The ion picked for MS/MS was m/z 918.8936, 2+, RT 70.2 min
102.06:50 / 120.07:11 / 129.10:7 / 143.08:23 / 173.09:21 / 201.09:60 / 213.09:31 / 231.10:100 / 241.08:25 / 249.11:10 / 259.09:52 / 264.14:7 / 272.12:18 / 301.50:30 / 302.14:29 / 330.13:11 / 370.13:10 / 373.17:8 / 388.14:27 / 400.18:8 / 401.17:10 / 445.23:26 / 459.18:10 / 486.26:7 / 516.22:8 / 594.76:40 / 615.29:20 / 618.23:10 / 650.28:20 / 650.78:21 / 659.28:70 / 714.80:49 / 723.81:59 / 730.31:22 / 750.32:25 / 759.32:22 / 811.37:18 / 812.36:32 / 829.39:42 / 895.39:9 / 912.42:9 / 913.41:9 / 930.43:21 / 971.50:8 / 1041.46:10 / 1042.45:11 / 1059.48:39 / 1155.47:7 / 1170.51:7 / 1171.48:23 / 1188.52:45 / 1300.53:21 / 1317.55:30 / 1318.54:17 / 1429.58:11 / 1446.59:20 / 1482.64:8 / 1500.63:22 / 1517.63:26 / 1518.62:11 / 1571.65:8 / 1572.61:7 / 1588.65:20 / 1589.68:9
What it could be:
1) QYSHVDVTEEEEAAET (99%)
Chemical formula: C76H113N19O34 | Monoisotopic mass: 1835.7697 Da | Precursor error: +1.6 ppm | Bond coverage: 12 of 15 | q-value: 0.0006 | From protein: Malonyl-CoA-acyl carrier protein transacylase, mitochondrial (MCAT, A0A1D5PZK7) | Organism: Gallus gallus
Peaks accounted for: 120.07 y1 +T, 249.11 y2 +E, 516.22 b4, 615.29 b5 +V, 730.31 b6 +D, 829.39 b7 +V, 930.43 b8 +T, 1059.48 b9 +E, 1188.52 b10 +E, 594.76 b10++, 1317.55 b11 +E, 659.28 b11++, 1446.59 b12 +E, 723.81 b12++, 1517.63 b13 +A, 759.32 b13++, 1588.65 b14 +A, 102.06 y1-H2O, 231.10 y2-H2O, 302.14 y3-H2O, 373.17 y4-H2O, 811.37 b7-H2O, 812.36 b7-NH3, 912.42 b8-H2O, 913.41 b8-NH3, 1041.46 b9-H2O, 1042.45 b9-NH3, 1170.51 b10-H2O, 1171.48 b10-NH3, 1300.53 b11-NH3, 650.28 b11-H2O++, 650.78 b11-NH3++, 1429.58 b12-NH3, 714.80 b12-H2O++, 1500.63 b13-NH3, 750.32 b13-H2O++, 1571.65 b14-NH3, 264.14 a2, 143.08 AA internal, 173.09 EA-CO internal, 201.09 EA internal, 241.08 EE-H2O internal, 259.09 EE internal, 272.12 EAA internal, 330.13 EEA internal, 370.13 EEE-H2O internal, 388.14 EEE internal, 401.17 EEAA internal

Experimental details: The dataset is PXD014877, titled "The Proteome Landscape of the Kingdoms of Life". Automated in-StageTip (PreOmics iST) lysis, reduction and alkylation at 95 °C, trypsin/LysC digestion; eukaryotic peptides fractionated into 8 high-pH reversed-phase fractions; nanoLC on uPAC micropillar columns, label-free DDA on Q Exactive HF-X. Sample details: organism: Gallus gallus; fraction: high-pH fraction 7. Protease used: trypsin. Fragmentation = HCD.